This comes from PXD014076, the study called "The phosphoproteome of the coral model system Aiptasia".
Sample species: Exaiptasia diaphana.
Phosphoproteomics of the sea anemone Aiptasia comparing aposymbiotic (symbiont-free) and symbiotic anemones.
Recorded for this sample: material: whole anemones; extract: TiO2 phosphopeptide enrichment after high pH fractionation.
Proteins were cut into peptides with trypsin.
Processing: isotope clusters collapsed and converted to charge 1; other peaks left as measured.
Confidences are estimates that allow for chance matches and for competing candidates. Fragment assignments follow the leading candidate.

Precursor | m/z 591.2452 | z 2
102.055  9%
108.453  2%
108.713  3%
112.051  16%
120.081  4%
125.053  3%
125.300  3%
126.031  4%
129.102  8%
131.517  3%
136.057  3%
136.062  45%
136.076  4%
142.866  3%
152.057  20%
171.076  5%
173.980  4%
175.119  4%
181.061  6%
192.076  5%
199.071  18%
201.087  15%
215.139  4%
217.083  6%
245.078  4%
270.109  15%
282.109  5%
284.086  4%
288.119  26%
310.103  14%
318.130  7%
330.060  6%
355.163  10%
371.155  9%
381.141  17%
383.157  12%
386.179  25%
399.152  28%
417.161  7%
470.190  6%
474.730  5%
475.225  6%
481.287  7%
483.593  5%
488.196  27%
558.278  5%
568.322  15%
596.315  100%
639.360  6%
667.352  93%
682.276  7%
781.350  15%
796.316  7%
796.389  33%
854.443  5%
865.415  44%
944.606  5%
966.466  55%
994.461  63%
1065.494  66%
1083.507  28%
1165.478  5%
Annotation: 796.32 is y7, 386.18 is b3, 596.32 is b5, 667.35 is b6, 796.39 is b7, 201.09 is y2-H2O, 288.12 is y3-H3PO4, 417.16 is y4-H3PO4, 488.20 is y5-H3PO4, 854.44 is y8-H3PO4, 865.42 is b8-H3PO4, 994.46 is b9-H3PO4, 568.32 is a5, 639.36 is a6, 481.29 is internal NRPI, 102.06 is immonium E
ID: DNRPIAES(ph)EA
Estimated confidence: near certain
Modifications: phosphorylation on S8; Elemental formula: C44H73N14O22P; Precursor error: -0.3 ppm; From protein: MARVEL domain-containing protein (A0A913YS57); Protein's organism: Exaiptasia diaphana